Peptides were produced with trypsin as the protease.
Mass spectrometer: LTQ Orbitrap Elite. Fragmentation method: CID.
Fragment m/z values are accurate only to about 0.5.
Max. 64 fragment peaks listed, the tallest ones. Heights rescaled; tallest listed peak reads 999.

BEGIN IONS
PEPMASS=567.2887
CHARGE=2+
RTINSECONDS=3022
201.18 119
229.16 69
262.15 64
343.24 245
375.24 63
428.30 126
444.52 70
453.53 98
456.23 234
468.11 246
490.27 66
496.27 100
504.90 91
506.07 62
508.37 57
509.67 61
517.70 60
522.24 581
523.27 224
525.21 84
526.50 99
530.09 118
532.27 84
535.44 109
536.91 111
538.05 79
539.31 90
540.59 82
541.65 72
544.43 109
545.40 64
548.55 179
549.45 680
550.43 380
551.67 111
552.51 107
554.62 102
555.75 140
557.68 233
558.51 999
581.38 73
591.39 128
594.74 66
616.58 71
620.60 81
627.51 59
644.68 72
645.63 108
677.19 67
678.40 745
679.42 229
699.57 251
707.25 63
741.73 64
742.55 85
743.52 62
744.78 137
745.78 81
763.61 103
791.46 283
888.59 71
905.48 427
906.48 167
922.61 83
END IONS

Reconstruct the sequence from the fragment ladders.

The precursor m/z of 567.2887 at charge 2+ translates to a neutral mass of 1132.563 Da.

Beginning at water plus a proton (19.018), read the y ions from the C-terminus:
y2 262.15: +243.13 = a gap (could be D + K/Q, or E + N, or G + W, or R + S, in either order)
y3 375.24: +113.09 = L/I
y4 490.27: +115.03 = D
y5 591.39: +101.12 = T
y6 678.40: +87.01 = S
y7 791.46: +113.06 = L/I
y8 905.48: +114.02 = N
Final y -> MH+: 228.09 = a gap (could be D + L/I, or E + V, or M + P, or N + N, in either order)

b ions: N-terminus first, starting mass one proton (1.007):
b2 229.16: +228.15 = a gap (could be D + L/I, or E + V, or M + P, or N + N, in either order)
b3 343.24: +114.08 = N
b4 456.23: +112.99 = L/I

Sequence with mass gaps: <228.15>NLSTDL<243.13>. Any L could be I.

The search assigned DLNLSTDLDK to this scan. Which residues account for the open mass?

DL weighs 228.111, for the gap of 228.15.
DK weighs 243.122, for the gap of 243.13.
Its calculated mass is 1132.561 Da, and the precursor gives 1132.563.

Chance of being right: 0.99
Assignments: a2 201.18, b2 229.16, y2 262.15, b3 343.24, y3 375.24, a4 428.30, y8^2 453.53, b4 456.23, y4 490.27, precursor-H2O^2 558.51, y5 591.39, y6 678.40, y6 13C 679.42, y7 791.46, y8 905.48, y8 13C 906.48